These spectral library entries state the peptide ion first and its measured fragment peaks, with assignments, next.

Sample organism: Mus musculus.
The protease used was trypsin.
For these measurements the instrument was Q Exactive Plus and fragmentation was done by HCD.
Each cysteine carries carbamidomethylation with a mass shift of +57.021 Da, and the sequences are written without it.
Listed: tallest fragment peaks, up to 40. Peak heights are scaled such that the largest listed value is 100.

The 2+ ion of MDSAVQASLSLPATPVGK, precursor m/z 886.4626
[129.103, 17.1] [y1-H2O], [136.076, 24.7], [147.113, 14.3] [y1], [175.119, 26.3], [204.134, 18.1] [y2],
[228.133, 14.3] [internal-VQ], [245.096, 10.5], [246.124, 12.0], [247.075, 10.3] [b2], [256.093, 10.4],
[316.098, 13.4] [b3-H2O], [334.106, 16.2] [b3], [365.192, 16.0], [373.171, 16.5] [internal-DSAV], [387.132, 29.8] [b4-H2O],
[400.256, 83.7] [y4], [405.146, 19.1] [b4], [501.304, 20.8] [y5], [504.212, 13.7] [b5], [539.329, 12.8],
[589.301, 15.8], [669.393, 100.0] [y7], [702.392, 22.0], [782.477, 16.7] [y8], [869.512, 28.3] [y9],
[870.500, 10.2], [962.492, 42.5], [982.597, 11.3] [y10], [1012.467, 12.4], [1069.622, 30.1] [y11],
[1138.559, 10.4], [1140.672, 32.3] [y12], [1150.645, 10.5], [1208.620, 12.8], [1210.582, 15.4],
[1251.691, 11.5] [y13-NH3], [1267.593, 11.8], [1268.749, 17.5], [1269.717, 11.0], [1309.656, 17.3]
Est. probability: 99%